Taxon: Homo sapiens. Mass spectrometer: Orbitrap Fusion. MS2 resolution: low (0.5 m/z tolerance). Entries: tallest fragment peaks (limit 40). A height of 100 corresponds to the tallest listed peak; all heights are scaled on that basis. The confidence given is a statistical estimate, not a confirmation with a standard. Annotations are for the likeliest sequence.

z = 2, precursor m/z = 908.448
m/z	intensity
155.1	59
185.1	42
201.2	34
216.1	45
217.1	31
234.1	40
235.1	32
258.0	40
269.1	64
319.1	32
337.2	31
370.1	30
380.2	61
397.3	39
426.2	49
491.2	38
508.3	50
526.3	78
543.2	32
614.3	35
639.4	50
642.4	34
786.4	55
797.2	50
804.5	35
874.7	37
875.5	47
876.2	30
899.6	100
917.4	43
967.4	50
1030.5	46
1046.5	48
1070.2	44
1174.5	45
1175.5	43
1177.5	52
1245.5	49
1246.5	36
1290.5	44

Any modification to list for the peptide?
Yes, a heavy SILAC label on K1 and a heavy SILAC label on K15.

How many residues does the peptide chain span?
The peptide has 15 residues.

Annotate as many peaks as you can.
y(1) 155.1 | y(2) 269.1 | y(3) 397.3 | y(4) 526.3 | y(5) 639.4 | y(6) 786.4 | y(7) 917.4 | y(8) 1046.5 | y(9) 1174.5 | y(10) 1245.5 | b(3) 337.2 | b(6) 642.4 | b(9) 1030.5 | b(10) 1177.5 | b(11) 1290.5 | b(3)-H2O 319.1 | a(6) or y(10)-H2O++ 614.3 | precursor-H2O++ 899.6 | y(10) isotope 1246.5

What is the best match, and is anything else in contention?
K(+8)AESFAQEMFIEQNK(+8) (almost certain)

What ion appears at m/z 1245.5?
Ion: y(10). m/z: 1245.5. Corresponds to the last 10 residues (AQEMFIEQNK), charge 1+.